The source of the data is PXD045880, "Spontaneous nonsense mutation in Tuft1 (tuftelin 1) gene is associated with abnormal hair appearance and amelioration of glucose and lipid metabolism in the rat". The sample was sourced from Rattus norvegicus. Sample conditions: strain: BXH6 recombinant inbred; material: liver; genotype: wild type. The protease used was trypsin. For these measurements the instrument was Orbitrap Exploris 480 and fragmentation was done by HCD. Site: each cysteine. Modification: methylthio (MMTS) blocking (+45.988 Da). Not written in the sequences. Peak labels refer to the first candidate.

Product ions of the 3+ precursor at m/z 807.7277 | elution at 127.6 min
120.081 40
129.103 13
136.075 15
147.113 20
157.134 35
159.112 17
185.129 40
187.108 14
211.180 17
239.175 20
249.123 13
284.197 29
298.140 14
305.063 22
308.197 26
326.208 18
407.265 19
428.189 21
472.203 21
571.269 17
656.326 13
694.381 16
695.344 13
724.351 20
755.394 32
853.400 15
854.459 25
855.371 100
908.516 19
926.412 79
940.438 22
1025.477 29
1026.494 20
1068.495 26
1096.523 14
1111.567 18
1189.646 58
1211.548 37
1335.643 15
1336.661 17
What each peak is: 147.113 (y1 +K), 407.265 (y3 +FL), 855.371 (y7), 428.189 (y7²⁺), 926.412 (y8 +A), 1025.477 (y9 +V), 1096.523 (y10 +A), 1211.548 (y11 +D), 185.129 (b2 +AI), 284.197 (b3 +V), 656.326 (b7), 755.394 (b8 +V), 854.459 (b9 +V), 1111.567 (b11 +QE), 129.103 (y1-H2O), 157.134 (a2), 472.203 (QEVD internal), 120.081 (F immonium)
Peptide matches:
- AIVAGDEVVQEVDAVAPDCSFLK	0.99
Mods: only the fixed ones | Chemical formula: C105H169N25O36S2 | Bond coverage: 13 of 22 | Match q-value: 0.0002 | Measured neutral mass: 2420.161 Da | Order not fixed by the main ion series: A1-I2, A4-E7, Q10-E11, P17-S20, F21-L22